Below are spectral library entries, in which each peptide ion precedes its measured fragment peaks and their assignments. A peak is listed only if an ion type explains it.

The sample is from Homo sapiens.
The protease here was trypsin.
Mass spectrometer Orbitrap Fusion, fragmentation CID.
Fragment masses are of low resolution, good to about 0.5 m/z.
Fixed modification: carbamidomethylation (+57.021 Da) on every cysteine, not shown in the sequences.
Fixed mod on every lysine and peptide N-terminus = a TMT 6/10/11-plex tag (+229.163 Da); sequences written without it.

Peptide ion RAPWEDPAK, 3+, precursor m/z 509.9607
376.28 122 y1
377.24 21 y1 13C
435.30 69 b5++
492.92 999 b6++
504.21 83 prec-H2O+++
544.35 362 y3
545.40 51 y3 13C
Assignment confidence: secure

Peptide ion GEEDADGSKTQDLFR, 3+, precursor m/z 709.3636
435.38 196 y3
436.38 36 y3 13C
641.00 699 y9++
660.46 249 b4
674.49 621 b9++
734.10 331 y11++
846.52 999 b6 or b12++
Assignment confidence: secure

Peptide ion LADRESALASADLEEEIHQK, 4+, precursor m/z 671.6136
376.32 331 y1
504.29 435 y2
505.24 128 y2 13C
529.46 162 b3
641.26 441 y3
642.30 126 y3 13C
658.24 236 b11++
715.60 612 b12++
727.50 300 b18+++
770.12 362 b19+++
772.28 401 b13++
836.61 901 b14++
965.52 999 b16++
1022.07 460 b17++
Assignment confidence: secure

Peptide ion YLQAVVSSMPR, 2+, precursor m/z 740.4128
393.27 312 b1
506.29 270 b2
634.39 390 b3
676.11 441 y6
687.34 235 b4-H2O
705.35 713 b4
731.72 999 prec-H2O++
775.24 193 y7
804.40 492 b5
846.31 383 y8
903.40 271 b6
974.24 410 y9
1087.24 502 y10
Assignment confidence: secure